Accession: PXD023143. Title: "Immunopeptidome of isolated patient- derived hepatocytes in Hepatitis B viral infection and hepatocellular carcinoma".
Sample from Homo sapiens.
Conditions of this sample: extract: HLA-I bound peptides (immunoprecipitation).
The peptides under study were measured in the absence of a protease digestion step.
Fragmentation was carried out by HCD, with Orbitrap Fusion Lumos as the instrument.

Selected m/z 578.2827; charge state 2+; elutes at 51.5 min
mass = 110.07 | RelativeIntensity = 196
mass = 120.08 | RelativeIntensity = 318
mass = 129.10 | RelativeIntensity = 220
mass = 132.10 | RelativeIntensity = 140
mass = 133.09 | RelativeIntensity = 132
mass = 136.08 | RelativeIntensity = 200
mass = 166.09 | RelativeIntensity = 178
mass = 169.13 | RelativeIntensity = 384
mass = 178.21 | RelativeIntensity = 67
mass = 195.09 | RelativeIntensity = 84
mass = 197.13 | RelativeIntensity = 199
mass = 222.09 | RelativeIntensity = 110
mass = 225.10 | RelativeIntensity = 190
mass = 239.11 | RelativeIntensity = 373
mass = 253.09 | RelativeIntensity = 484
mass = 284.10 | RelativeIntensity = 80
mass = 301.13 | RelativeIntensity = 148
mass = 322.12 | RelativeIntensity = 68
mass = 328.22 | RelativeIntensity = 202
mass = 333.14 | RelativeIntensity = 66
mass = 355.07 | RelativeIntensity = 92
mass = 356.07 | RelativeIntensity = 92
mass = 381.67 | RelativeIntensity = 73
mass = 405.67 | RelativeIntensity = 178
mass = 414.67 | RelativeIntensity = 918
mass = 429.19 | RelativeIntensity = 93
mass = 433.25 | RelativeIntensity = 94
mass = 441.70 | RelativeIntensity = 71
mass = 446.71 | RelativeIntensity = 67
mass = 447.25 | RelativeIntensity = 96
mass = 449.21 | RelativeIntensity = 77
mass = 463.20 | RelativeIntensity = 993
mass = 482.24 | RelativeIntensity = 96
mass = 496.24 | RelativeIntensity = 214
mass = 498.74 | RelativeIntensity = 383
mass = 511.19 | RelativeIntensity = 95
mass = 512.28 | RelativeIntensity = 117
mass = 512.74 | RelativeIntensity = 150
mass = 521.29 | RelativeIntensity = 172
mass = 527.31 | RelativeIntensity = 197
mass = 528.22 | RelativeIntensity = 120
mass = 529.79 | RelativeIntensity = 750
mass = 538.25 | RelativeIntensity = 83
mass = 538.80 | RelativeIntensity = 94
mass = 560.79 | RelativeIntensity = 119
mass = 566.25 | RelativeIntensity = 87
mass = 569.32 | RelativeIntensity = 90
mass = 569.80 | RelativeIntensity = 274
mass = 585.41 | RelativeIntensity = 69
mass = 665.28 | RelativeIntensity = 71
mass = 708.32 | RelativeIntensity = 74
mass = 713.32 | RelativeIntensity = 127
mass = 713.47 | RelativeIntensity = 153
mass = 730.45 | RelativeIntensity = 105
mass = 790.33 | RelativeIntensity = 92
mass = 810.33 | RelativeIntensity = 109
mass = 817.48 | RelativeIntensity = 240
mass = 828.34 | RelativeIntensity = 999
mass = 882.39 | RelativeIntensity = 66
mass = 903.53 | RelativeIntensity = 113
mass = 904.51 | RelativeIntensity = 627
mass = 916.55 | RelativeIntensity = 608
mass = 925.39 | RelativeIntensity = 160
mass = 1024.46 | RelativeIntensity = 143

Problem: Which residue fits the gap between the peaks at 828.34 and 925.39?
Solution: The distance between the peaks is 97.05, which fits the residue mass of proline (P), 97.05.

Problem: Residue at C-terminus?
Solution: L/I, that is, leucine or isoleucine.

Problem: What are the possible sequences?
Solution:
1. YHQHFDPVI: 99%

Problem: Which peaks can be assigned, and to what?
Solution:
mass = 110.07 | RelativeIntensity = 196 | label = imm. H
mass = 120.08 | RelativeIntensity = 318 | label = imm. F
mass = 129.10 | RelativeIntensity = 220 | label = n/a
mass = 132.10 | RelativeIntensity = 140 | label = y1
mass = 133.09 | RelativeIntensity = 132 | label = n/a
mass = 136.08 | RelativeIntensity = 200 | label = imm. Y
mass = 166.09 | RelativeIntensity = 178 | label = n/a
mass = 169.13 | RelativeIntensity = 384 | label = n/a
mass = 178.21 | RelativeIntensity = 67 | label = n/a
mass = 195.09 | RelativeIntensity = 84 | label = n/a
mass = 197.13 | RelativeIntensity = 199 | label = n/a
mass = 222.09 | RelativeIntensity = 110 | label = n/a
mass = 225.10 | RelativeIntensity = 190 | label = n/a
mass = 239.11 | RelativeIntensity = 373 | label = n/a
mass = 253.09 | RelativeIntensity = 484 | label = n/a
mass = 284.10 | RelativeIntensity = 80 | label = n/a
mass = 301.13 | RelativeIntensity = 148 | label = b2
mass = 322.12 | RelativeIntensity = 68 | label = n/a
mass = 328.22 | RelativeIntensity = 202 | label = y3
mass = 333.14 | RelativeIntensity = 66 | label = n/a
mass = 355.07 | RelativeIntensity = 92 | label = n/a
mass = 356.07 | RelativeIntensity = 92 | label = n/a
mass = 381.67 | RelativeIntensity = 73 | label = n/a
mass = 405.67 | RelativeIntensity = 178 | label = b6-H2O++
mass = 414.67 | RelativeIntensity = 918 | label = b6++
mass = 429.19 | RelativeIntensity = 93 | label = b3
mass = 433.25 | RelativeIntensity = 94 | label = n/a
mass = 441.70 | RelativeIntensity = 71 | label = n/a
mass = 446.71 | RelativeIntensity = 67 | label = n/a
mass = 447.25 | RelativeIntensity = 96 | label = n/a
mass = 449.21 | RelativeIntensity = 77 | label = n/a
mass = 463.20 | RelativeIntensity = 993 | label = b7++
mass = 482.24 | RelativeIntensity = 96 | label = n/a
mass = 496.24 | RelativeIntensity = 214 | label = n/a
mass = 498.74 | RelativeIntensity = 383 | label = n/a
mass = 511.19 | RelativeIntensity = 95 | label = n/a
mass = 512.28 | RelativeIntensity = 117 | label = n/a
mass = 512.74 | RelativeIntensity = 150 | label = b8++
mass = 521.29 | RelativeIntensity = 172 | label = n/a
mass = 527.31 | RelativeIntensity = 197 | label = n/a
mass = 528.22 | RelativeIntensity = 120 | label = int. QHFD
mass = 529.79 | RelativeIntensity = 750 | label = n/a
mass = 538.25 | RelativeIntensity = 83 | label = a4
mass = 538.80 | RelativeIntensity = 94 | label = n/a
mass = 560.79 | RelativeIntensity = 119 | label = n/a
mass = 566.25 | RelativeIntensity = 87 | label = b4
mass = 569.32 | RelativeIntensity = 90 | label = n/a
mass = 569.80 | RelativeIntensity = 274 | label = n/a
mass = 585.41 | RelativeIntensity = 69 | label = n/a
mass = 665.28 | RelativeIntensity = 71 | label = n/a
mass = 708.32 | RelativeIntensity = 74 | label = n/a
mass = 713.32 | RelativeIntensity = 127 | label = b5
mass = 713.47 | RelativeIntensity = 153 | label = n/a
mass = 730.45 | RelativeIntensity = 105 | label = n/a
mass = 790.33 | RelativeIntensity = 92 | label = n/a
mass = 810.33 | RelativeIntensity = 109 | label = b6-H2O
mass = 817.48 | RelativeIntensity = 240 | label = n/a
mass = 828.34 | RelativeIntensity = 999 | label = b6
mass = 882.39 | RelativeIntensity = 66 | label = n/a
mass = 903.53 | RelativeIntensity = 113 | label = n/a
mass = 904.51 | RelativeIntensity = 627 | label = n/a
mass = 916.55 | RelativeIntensity = 608 | label = n/a
mass = 925.39 | RelativeIntensity = 160 | label = b7
mass = 1024.46 | RelativeIntensity = 143 | label = b8

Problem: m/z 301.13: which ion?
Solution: The peak at m/z 301.13 belongs to b2, i.e. the first 2 residues (YH), charge 1+.